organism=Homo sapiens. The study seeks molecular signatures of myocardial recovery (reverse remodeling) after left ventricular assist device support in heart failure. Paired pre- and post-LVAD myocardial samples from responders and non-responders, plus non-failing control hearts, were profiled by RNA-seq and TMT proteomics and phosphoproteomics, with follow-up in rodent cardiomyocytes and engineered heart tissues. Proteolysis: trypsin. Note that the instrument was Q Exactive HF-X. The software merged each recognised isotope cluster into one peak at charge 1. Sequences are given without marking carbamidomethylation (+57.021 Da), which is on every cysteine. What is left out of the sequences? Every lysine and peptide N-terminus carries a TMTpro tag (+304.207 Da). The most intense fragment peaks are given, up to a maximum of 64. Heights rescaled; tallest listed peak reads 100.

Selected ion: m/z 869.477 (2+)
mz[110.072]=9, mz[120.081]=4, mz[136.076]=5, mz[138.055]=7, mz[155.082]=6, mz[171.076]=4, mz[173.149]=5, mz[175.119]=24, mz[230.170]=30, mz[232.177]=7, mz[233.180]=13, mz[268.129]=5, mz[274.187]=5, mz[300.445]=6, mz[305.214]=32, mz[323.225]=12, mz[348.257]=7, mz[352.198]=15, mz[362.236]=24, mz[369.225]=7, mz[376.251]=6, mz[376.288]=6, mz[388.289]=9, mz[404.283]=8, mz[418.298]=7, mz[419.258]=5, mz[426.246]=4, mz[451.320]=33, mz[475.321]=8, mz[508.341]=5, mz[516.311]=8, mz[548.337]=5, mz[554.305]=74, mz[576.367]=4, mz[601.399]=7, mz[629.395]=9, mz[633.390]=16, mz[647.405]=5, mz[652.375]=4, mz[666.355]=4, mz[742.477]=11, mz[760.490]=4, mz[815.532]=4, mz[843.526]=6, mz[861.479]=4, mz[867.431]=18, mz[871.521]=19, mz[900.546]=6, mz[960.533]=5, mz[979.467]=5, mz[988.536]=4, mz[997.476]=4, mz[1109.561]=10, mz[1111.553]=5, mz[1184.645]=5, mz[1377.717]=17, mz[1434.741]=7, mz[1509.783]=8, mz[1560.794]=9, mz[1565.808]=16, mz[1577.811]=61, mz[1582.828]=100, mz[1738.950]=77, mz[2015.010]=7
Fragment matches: 554.305 -> y6, 305.214 -> tag ion, 362.236 -> b1, 175.119 -> y1, 871.521 -> b6, 867.431 -> y9, 352.198 -> y3-NH3, 742.477 -> b5, 1109.561 -> y11, 629.395 -> b4, 516.311 -> b3, 601.399 -> a4, 369.225 -> y3, 843.526 -> a6, 1184.645 -> b9, 426.246 -> y4
Peptide call: GPGLLEPTDAGGPPR
Estimated confidence: confident
Modified residues: only the fixed ones; Cleavages seen: 9 of 14; Measured neutral mass: 1736.939 Da; Residues the ladder does not order: P2-G3, P7-D9, A10-G11